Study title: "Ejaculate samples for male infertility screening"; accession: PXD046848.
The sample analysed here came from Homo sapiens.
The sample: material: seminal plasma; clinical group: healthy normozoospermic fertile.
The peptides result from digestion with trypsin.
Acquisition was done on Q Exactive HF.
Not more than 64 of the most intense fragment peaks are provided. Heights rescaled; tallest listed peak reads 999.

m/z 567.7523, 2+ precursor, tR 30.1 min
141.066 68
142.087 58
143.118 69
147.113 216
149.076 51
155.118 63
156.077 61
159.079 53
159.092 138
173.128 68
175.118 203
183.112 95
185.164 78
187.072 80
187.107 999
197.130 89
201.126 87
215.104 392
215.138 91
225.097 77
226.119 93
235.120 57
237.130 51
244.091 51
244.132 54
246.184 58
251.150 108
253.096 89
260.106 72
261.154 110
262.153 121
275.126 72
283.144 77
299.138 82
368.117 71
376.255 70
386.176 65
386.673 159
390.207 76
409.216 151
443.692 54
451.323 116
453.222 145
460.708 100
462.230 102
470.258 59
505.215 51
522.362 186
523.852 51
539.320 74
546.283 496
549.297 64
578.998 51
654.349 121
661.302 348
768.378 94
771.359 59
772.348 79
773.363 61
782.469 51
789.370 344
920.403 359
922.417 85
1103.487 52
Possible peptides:
  DVMQDHFSR [99%]
Modified residues: none
Molecular formula: C47H71N15O16S
Precursor mass error: -2.1 ppm
Explained intensity: 52%
Bond coverage: 7 of 8
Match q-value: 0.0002
Protein: Clusterin (CLU, P10909)
Organism: Homo sapiens
Measured neutral mass: 1133.490 Da
Stretches of unproven order: D1-V2
Peaks accounted for: 175.118: y(1), 187.107: a(2), 215.104: b(2), 225.097: int. DH-CO, 253.096: int. DH, 260.106: int. MQ, 262.153: y(2), 386.176: y(6)-H2O++, 386.673: y(6)-NH3++, 409.216: y(3), 460.708: y(7)++, 546.283: y(4), 661.302: y(5), 771.359: y(6)-H2O, 772.348: y(6)-NH3, 789.370: y(6), 920.403: y(7)